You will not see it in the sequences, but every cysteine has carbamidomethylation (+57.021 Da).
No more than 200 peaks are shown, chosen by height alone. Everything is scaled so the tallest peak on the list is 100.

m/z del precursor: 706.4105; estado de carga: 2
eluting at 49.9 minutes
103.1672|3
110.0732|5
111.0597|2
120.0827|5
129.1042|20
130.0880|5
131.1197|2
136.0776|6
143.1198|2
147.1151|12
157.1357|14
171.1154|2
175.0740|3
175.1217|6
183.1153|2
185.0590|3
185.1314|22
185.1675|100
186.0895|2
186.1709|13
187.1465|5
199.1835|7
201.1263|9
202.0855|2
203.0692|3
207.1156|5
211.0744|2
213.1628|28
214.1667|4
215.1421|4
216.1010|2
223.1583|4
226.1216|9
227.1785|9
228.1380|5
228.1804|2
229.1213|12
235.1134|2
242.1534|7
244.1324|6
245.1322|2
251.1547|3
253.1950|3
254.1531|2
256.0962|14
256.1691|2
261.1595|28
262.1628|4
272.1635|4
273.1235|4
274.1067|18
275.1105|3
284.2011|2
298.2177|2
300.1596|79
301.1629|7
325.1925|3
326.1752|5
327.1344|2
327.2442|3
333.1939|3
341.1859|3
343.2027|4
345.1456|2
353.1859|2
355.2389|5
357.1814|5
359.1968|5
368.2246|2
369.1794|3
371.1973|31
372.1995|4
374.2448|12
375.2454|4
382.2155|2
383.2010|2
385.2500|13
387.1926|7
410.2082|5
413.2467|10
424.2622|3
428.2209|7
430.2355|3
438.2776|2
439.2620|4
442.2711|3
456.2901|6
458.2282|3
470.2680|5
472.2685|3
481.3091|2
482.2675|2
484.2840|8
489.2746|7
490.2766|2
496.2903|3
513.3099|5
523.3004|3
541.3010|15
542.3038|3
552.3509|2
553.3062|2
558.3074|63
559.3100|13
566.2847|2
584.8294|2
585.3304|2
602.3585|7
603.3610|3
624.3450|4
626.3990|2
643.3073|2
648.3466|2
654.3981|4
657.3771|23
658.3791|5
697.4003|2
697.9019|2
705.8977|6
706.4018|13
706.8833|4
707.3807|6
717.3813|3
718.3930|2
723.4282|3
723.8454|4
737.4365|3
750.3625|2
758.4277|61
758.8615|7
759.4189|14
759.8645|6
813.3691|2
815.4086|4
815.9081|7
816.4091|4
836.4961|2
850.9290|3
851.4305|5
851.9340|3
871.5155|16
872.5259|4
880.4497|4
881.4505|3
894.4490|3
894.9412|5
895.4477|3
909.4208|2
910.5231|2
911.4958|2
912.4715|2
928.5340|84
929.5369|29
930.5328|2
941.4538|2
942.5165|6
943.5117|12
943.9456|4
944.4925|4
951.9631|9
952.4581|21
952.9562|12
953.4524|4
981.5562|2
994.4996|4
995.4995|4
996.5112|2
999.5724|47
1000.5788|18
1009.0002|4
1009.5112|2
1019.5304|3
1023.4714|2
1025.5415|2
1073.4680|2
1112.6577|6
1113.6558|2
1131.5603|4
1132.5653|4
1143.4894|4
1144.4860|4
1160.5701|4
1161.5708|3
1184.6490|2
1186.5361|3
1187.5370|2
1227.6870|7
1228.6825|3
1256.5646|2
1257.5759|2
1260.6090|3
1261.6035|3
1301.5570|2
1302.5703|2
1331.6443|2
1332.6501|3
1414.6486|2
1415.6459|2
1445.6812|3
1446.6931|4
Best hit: IADLAGLTVPQSAR (firm)
Backbone bonds with an ion: 10 of 13; Neutral mass: 1410.806 Da
Ions assigned:
143.1198: internal-GL-CO
157.1357: a2
171.1154: internal-GL
175.1217: y1
183.1153: internal-TV-H2O
185.1314: b2
187.1465: internal-LT-CO
201.1263: internal-TV
215.1421: internal-LT
216.1010: internal-QS
226.1216: internal-PQ
229.1213: internal-DL
242.1534: internal-LAG
272.1635: a3
300.1596: b3
301.1629: b3 M+1
325.1925: internal-VPQ
333.1939: y3
343.2027: internal-AGLT
355.2389: internal-LAGL
357.1814: internal-DLAG
371.1973: internal-ADLA
372.1995: internal-ADLA M+1
385.2500: a4
413.2467: b4
456.2901: a5
484.2840: b5
513.3099: a6
523.3004: b6-H2O
541.3010: b6
542.3038: b6 M+1
558.3074: y5
559.3100: y5 M+1
626.3990: a7
654.3981: b7
657.3771: y6
658.3791: y6 M+1
697.4003: parent-H2O++
697.9019: parent-H2O++ M+1
737.4365: b8-H2O
758.4277: y7
836.4961: b9-H2O
871.5155: y8
872.5259: y8 M+1
910.5231: y9-H2O
928.5340: y9
929.5369: y9 M+1
930.5328: y9 M+2
981.5562: y10-H2O
999.5724: y10
1000.5788: y10 M+1
1112.6577: y11
1113.6558: y11 M+1
1227.6870: y12
1228.6825: y12 M+1

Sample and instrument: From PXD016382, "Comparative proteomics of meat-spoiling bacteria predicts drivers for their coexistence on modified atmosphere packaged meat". Recorded for this sample: material: bacterial cells; medium: meat simulation medium; time: exponential growth phase. The proteins had been digested by trypsin. The peptide ions were fragmented by HCD; the mass spectrometer was Q Exactive HF-X.